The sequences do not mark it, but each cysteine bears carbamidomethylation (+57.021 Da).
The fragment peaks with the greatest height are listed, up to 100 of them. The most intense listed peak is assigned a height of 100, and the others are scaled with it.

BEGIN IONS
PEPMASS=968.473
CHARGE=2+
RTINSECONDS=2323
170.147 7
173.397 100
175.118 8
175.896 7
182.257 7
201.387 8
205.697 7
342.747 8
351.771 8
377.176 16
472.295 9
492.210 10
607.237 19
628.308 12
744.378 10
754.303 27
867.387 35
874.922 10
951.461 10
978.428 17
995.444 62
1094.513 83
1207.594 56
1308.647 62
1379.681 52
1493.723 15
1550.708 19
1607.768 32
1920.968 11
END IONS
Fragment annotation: 175.118 -> y1 +R | 377.176 -> y3 +SD | 492.210 -> y4 +D | 607.237 -> y5 +D | 754.303 -> y6 +F | 867.387 -> y7 +L | 995.444 -> y8 +Q | 1094.513 -> y9 +V | 1207.594 -> y10 +L | 1308.647 -> y11 +T | 1379.681 -> y12 +A | 1493.723 -> y13 +N | 1607.768 -> y15 +GG | 628.308 -> b8 | 978.428 -> y8-NH3
Assignment: LGSAGGNATLVQLFDDSDR, probability 99%
Modified residues: none
Molecular formula: C81H130N24O31
Share of listed intensity explained: 70%
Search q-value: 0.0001
Taxon: Ferrimicrobium acidiphilum
Neutral mass: 1934.931 Da

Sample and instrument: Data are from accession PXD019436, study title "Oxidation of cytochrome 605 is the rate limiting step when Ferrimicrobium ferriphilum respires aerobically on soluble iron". The sample under study is from Ferrimicrobium acidiphilum DSM 19497. The study asks which respiratory proteins let the acidophilic actinobacterium Ferrimicrobium acidiphilum oxidise extracellular ferrous iron, combining in situ absorbance kinetics on intact cells with genomic and proteomic analysis. For the proteome, a single cell pellet was digested and fractionated offline into 12 fractions, each analysed by LC-MS/MS. Sample conditions: run type: fraction series; strain: DSM 19497; material: cells; fraction: basic reverse phase fraction 10. Proteolysis was carried out with trypsin. MS instrument: Orbitrap Fusion | fragmentation: HCD.